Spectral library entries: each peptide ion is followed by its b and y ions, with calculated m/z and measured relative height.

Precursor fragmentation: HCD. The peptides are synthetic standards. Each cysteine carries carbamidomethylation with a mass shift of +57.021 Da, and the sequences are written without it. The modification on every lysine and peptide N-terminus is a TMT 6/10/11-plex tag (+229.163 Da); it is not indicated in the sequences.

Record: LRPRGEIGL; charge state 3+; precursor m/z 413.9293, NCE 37
132.102 [729] [y1]
189.123 [459] [y2]
250.181 [216] [b2²⁺]
343.254 [135] [b1]
376.758 [108] [b4²⁺]
405.269 [189] [b5²⁺]
469.790 [999] [b6²⁺]
526.332 [216] [b7²⁺]
554.843 [243] [b8²⁺]
741.425 [135] [y7]

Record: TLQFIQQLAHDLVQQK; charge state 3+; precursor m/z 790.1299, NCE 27
548.819 [500] [y7²⁺]
632.393 [500] [y3]
705.409 [500] [b10²⁺]
762.922 [999] [b11²⁺]
819.464 [999] [b12²⁺]
868.998 [999] [b13²⁺]

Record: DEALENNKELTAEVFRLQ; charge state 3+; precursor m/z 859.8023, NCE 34
147.076 [333] [y1]
260.160 [333] [y2]
345.197 [866] [b1]
416.262 [133] [y3]
474.240 [666] [b2]
545.277 [599] [b3]
563.330 [200] [y4]
658.361 [400] [b4]
662.398 [466] [y5]
686.877 [533] [b8²⁺]
751.399 [999] [b9²⁺]
781.959 [133] [y11²⁺]
787.404 [466] [b5]
791.441 [200] [y6]
807.941 [533] [b10²⁺]
838.980 [200] [y12²⁺]
858.464 [400] [b11²⁺]
862.478 [266] [y7]
893.983 [200] [b12²⁺]
896.002 [400] [y13²⁺]
901.446 [200] [b6]
958.504 [999] [b13²⁺]
960.523 [200] [y14²⁺]
963.526 [400] [y8]
1008.039 [333] [b14²⁺]
1017.065 [133] [y15²⁺]
1052.584 [266] [y16²⁺]
1076.610 [400] [y9]
1081.573 [133] [b15²⁺]
1117.105 [333] [y17²⁺]
1205.652 [266] [y10]

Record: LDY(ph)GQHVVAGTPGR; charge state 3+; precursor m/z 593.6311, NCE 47
165.100 [10] [y3²⁺]
175.119 [440] [y1]
232.140 [40] [y2]
329.193 [360] [y3]
343.254 [300] [b1]
430.241 [40] [y4]
458.281 [999] [b2]
487.262 [190] [y5]
512.229 [120] [b6²⁺]
558.299 [430] [y6]
561.763 [20] [b7²⁺]
657.368 [619] [y7]
701.311 [290] [b3]
756.436 [220] [y8]
758.332 [360] [b4]
886.391 [599] [b5]
893.495 [30] [y9]

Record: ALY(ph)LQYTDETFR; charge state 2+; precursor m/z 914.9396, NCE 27
175.119 [300] [y1]
301.207 [689] [b1]
322.187 [110] [y2]
414.291 [320] [b2]
423.235 [290] [y3]
552.278 [999] [y4]
657.321 [210] [b3]
667.305 [110] [y5]
768.352 [180] [y6]
770.405 [180] [b4]
898.464 [340] [b5]
931.416 [200] [y7]
1059.474 [120] [y8]
1061.527 [170] [b6]
1162.575 [40] [b7]
1172.558 [120] [y9]
1277.602 [420] [b8]
1406.644 [150] [b9]
1415.588 [110] [y10]
1507.692 [30] [b10]
1528.672 [230] [y11]
1654.760 [40] [b11]